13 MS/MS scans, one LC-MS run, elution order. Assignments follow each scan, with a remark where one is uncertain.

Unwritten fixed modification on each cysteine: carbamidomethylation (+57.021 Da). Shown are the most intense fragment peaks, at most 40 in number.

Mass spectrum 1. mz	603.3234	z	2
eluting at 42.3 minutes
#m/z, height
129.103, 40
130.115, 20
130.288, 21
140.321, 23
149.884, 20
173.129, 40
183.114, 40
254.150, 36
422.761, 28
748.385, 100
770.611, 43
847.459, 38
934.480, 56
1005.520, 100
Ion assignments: 748.385 -> y7, 1005.520 -> y10, 934.480 -> y9, 173.129 -> a2, 129.103 -> y1-18, 183.114 -> b2-18, 847.459 -> y8, 254.150 -> b3-18
Best hit: VTASVEVTNTGK
Match probability: 90%
Order taken from the database: V1-T2, E6-K12

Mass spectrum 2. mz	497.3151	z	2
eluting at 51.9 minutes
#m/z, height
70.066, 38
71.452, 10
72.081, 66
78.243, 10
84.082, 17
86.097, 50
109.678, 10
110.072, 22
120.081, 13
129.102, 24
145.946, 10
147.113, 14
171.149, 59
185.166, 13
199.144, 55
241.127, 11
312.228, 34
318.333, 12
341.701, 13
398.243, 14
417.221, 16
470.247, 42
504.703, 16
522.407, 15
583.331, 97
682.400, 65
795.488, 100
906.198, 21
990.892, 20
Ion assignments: 795.488 -> y7, 583.331 -> y5, 72.081 -> V immonium, 682.400 -> y6, 171.149 -> a2, 199.144 -> b2, 86.097 -> L/I immonium, 470.247 -> y4, 312.228 -> b3, 110.072 -> H immonium, 398.243 -> y7^2, 341.701 -> y6^2
Best hit: VVLVIGHTR
Match probability: 99%
Order taken from the database: G6-R9

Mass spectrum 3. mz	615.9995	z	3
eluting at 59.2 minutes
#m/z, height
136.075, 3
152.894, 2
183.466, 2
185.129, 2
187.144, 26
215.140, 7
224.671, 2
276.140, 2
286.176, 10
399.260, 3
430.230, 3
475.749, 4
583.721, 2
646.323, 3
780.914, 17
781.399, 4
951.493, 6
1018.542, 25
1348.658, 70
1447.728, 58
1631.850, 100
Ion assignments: 1631.850 -> y15, 1348.658 -> y12, 1447.728 -> y13, 187.144 -> a2, 1018.542 -> y8, 780.914 -> y14^2, 286.176 -> b3, 215.140 -> b2, 136.075 -> Y immonium, 399.260 -> b4, 646.323 -> y11^2, 185.129 -> IA internal
Best hit: TIALVGASDKPDRPSYR
Match probability: 90%
Order taken from the database: T1-I2, A7-D9, K10-R17

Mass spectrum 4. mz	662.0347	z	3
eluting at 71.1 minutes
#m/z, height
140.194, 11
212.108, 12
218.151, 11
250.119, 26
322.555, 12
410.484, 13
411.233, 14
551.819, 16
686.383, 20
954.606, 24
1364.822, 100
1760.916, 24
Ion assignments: 1364.822 -> y13, 250.119 -> a2, 954.606 -> y9, 411.233 -> PANK internal, 218.151 -> y2
Best hit: NYDQVPANKPIVDAIKAK
Match probability: 60%

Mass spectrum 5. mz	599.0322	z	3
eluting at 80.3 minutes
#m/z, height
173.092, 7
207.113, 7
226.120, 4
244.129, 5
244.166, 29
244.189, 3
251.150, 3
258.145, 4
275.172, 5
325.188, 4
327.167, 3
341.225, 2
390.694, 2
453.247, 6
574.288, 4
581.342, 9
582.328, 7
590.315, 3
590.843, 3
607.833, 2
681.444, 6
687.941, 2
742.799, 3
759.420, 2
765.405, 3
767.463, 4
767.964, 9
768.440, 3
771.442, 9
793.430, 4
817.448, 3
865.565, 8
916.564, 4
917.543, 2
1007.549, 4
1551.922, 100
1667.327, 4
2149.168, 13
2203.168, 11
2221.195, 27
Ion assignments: 1551.922 -> b14, 244.166 -> y2, 865.565 -> b8, 681.444 -> b6, 244.129 -> KD internal, 767.463 -> b14-18^2, 817.448 -> y7, 341.225 -> b6^2
Best hit: ARVLLQLALTQTKDPK
Match probability: 90%
Order taken from the database: A1-Q6, L7-A8, T10-D14, P15-K16

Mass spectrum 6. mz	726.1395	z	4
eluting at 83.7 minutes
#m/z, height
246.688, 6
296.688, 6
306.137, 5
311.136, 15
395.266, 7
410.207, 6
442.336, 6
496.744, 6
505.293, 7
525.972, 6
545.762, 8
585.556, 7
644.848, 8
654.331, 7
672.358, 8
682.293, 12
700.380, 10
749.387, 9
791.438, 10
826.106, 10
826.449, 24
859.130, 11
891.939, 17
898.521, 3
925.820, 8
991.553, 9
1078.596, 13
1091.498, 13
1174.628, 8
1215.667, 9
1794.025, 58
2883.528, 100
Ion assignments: 1794.025 -> y16, 311.136 -> b3-17, 1091.498 -> b10-17, 1078.596 -> y9, 791.438 -> y6, 700.380 -> y12^2, 1215.667 -> y10, 991.553 -> y8, 545.762 -> b10-18^2, 395.266 -> PALI internal, 410.207 -> b4-17
Best hit: QAQVVMHDQAPALIIAHSTVYEPVRK
Match probability: 60%

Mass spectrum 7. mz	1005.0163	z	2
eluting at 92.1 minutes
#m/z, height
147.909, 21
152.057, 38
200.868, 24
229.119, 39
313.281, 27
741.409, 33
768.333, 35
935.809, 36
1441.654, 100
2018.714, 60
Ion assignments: 1441.654 -> y12, 229.119 -> b2
Best hit: VELLIGQTLNVDCNQHR
Match probability: 60%

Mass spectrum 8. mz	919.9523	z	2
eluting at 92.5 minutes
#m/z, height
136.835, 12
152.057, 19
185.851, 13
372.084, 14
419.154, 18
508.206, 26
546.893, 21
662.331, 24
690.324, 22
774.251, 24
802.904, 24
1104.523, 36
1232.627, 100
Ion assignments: 1232.627 -> y10, 508.206 -> b5, 802.904 -> y14^2, 662.331 -> y5, 419.154 -> b4-18
Best hit: AYSDAVKDDVLEMNIR
Match probability: 90%
Order taken from the database: A1-Y2, S3-A5, K7-L11, E12-R16

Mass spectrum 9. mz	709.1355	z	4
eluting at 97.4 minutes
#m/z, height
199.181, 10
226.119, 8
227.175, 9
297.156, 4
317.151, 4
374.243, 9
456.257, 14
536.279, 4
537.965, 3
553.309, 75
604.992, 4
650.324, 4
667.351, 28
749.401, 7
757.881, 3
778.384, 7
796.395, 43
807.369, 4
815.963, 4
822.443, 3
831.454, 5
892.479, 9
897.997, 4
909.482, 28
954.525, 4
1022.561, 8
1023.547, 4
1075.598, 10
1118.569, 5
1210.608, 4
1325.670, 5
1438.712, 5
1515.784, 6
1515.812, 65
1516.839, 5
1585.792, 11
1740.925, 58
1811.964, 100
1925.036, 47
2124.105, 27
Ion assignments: 1811.964 -> b17, 553.309 -> y5, 1515.812 -> b14, 1740.925 -> b16, 1925.036 -> b18, 796.395 -> y7, 909.482 -> y8, 667.351 -> y6, 456.257 -> y4, 199.181 -> a2, 1075.598 -> y10-18, 227.175 -> b2, 374.243 -> b3, 226.119 -> PQ internal, 1022.561 -> y9, 778.384 -> y7-18, 749.401 -> b14-18^2, 536.279 -> y5-17, 297.156 -> PQA internal, 650.324 -> y6-17
Best hit: LIFIDKGRIAEDGSPQALIENPPSPR
Match probability: 90%
Order taken from the database: I4-S14, P15-Q16, P23-R26

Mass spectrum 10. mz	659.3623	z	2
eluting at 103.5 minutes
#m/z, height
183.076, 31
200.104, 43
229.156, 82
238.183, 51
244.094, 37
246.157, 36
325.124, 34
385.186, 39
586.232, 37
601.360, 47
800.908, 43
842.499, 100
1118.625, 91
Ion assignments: 842.499 -> y7, 1118.625 -> y9, 601.360 -> y5, 200.104 -> b2, 246.157 -> y2, 183.076 -> b2-17
Best hit: AQFEQLLLEAR
Match probability: 90%
Order taken from the database: A1-Q2, F3-E4, Q5-L6, L7-E9, A10-R11

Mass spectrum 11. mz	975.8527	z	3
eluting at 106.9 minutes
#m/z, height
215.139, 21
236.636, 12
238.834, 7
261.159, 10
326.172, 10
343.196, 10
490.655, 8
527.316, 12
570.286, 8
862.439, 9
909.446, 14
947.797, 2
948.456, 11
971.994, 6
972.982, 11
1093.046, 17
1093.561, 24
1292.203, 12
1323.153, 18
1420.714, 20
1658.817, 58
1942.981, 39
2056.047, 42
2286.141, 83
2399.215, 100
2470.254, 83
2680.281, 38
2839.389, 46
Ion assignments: 2399.215 -> y23, 2470.254 -> y24, 2286.141 -> y22, 1658.817 -> y16, 2056.047 -> y20, 1942.981 -> y19, 215.139 -> IT internal, 1093.046 -> y21^2, 527.316 -> b6, 343.196 -> b4, 971.994 -> y19^2
Best hit: AGITLALTELNAVPTSAYPTPASRPGNSR
Match probability: 90%
Order taken from the database: A1-T4, N11-V13, P14-R29

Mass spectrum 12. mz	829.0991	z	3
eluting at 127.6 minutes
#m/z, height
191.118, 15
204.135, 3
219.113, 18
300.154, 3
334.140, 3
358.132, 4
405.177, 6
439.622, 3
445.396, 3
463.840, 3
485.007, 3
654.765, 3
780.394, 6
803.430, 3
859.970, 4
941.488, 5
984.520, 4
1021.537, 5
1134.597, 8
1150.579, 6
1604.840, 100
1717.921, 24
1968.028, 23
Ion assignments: 1604.840 -> y13, 1717.921 -> y14, 1968.028 -> y16, 219.113 -> b2, 191.118 -> a2, 1150.579 -> y9, 780.394 -> y6, 405.177 -> b4, 1021.537 -> y8, 984.520 -> y16^2, 300.154 -> ADL internal, 204.135 -> y2
Best hit: FAADLSYLPLMLELQQRYEGK
Match probability: 90%
Order taken from the database: F1-A2, A3-D4, S6-Y7, P9-L12, L14-Q15, Q16-E19, G20-K21

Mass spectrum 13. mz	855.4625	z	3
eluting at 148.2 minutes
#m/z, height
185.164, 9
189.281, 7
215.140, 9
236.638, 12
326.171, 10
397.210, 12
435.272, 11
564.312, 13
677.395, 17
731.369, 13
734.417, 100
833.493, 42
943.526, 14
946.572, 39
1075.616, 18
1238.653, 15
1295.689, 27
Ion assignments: 734.417 -> y6, 833.493 -> y7, 946.572 -> y8, 1295.689 -> y11, 1075.616 -> y9, 677.395 -> y5, 564.312 -> y4, 397.210 -> APVE internal, 435.272 -> y3, 326.171 -> b3-18, 215.140 -> b2
Best hit: LTEMITAPVEALGYELVGIEFIR
Match probability: 90%
Order taken from the database: L1-T2, E3-L12, G13-Y14, F21-R23

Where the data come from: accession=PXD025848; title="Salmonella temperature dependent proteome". organism=Salmonella enterica subsp. enterica serovar Typhimurium str. 14028S. The peptides result from digestion with trypsin. Tandem mass spectra were obtained on Q Exactive.